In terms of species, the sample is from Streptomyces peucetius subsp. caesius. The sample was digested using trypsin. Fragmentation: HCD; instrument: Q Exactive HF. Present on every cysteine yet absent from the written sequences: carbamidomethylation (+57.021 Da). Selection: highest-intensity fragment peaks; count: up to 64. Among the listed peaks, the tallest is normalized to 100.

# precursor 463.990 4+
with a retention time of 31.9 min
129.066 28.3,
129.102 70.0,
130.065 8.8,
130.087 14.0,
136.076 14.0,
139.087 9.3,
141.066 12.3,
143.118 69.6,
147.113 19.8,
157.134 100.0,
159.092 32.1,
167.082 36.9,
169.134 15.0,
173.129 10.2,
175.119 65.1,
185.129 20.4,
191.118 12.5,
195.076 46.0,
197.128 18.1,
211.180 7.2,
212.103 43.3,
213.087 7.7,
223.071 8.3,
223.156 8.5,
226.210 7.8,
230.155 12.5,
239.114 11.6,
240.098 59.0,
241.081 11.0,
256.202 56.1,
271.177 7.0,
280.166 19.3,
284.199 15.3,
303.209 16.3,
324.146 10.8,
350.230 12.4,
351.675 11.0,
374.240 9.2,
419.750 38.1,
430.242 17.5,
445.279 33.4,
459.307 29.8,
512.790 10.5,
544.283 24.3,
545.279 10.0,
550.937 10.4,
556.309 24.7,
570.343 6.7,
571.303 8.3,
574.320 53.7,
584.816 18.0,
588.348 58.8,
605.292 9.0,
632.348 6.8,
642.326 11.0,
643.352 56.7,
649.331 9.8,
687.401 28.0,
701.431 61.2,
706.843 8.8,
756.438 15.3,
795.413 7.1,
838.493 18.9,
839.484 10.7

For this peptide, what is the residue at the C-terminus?
It is arginine (R).

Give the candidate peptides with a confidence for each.
1) AIQQEDGSWHIEGVKR (confidence 99%)

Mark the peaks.
a2 (157.134); y1 (175.119); y6 (701.431); y5 (588.348); y7++ (419.750); Imm-W (159.092); y4 (459.307); y9++ (556.309); b2 (185.129); y7+++ (280.166); y7 (838.493); y10++ (584.816); y4++ (230.155); y11++ (642.326); y8++ (512.790); y12++ (706.843); y5-H2O (570.343)

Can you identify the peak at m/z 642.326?
It is y11++ at m/z 642.326: the last 11 residues (DGSWHIEGVKR), charge 2+.

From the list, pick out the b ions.
b2.

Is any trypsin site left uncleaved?
After K15; 1 in total.